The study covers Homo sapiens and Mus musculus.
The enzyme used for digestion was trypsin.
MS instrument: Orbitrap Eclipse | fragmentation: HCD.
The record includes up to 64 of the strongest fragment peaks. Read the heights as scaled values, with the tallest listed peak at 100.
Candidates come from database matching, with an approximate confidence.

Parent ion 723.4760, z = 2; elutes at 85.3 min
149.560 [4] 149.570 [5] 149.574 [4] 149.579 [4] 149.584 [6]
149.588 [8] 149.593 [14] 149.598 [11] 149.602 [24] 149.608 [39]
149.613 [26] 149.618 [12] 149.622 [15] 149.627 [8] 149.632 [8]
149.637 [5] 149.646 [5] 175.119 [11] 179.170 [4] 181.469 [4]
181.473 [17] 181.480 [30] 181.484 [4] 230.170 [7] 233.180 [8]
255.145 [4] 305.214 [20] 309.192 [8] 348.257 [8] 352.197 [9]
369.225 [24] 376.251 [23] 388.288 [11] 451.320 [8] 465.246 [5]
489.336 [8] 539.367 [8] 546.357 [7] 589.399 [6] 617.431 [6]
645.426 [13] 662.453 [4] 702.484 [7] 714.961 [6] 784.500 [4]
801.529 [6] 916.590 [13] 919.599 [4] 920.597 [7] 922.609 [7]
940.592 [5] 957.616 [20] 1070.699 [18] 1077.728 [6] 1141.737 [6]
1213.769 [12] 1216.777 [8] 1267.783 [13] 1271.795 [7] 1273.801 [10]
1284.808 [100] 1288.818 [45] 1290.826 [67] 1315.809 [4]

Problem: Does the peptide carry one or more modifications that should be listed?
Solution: Yes. Modification(s): a TMTpro tag on the N-terminus and a TMTpro tag on K5.

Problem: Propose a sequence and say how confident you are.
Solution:
#1 [TMTpro]-AIGVK[TMTpro]PPR: confident

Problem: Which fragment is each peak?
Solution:
175.119  y1
255.145  y2-NH3
305.214  whole tag
348.257  a1
352.197  y3-NH3
369.225  y3
376.251  b1
489.336  b2
539.367  b5++
546.357  b3
589.399  internal GVK[TMTpro]
617.431  a4
645.426  b4
702.484  internal IGVK[TMTpro]
714.961  precursor-NH3++
784.500  y4-NH3
801.529  y4
940.592  y6-NH3
957.616  y6
1070.699  y7
1077.728  b5

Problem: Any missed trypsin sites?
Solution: No.

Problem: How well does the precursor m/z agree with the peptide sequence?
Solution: The computed m/z is 723.4760; the error is therefore 0.0 ppm.

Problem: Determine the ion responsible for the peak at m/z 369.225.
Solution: mz=369.225; ion=y3; description=the last 3 residues (PPR), charge 1+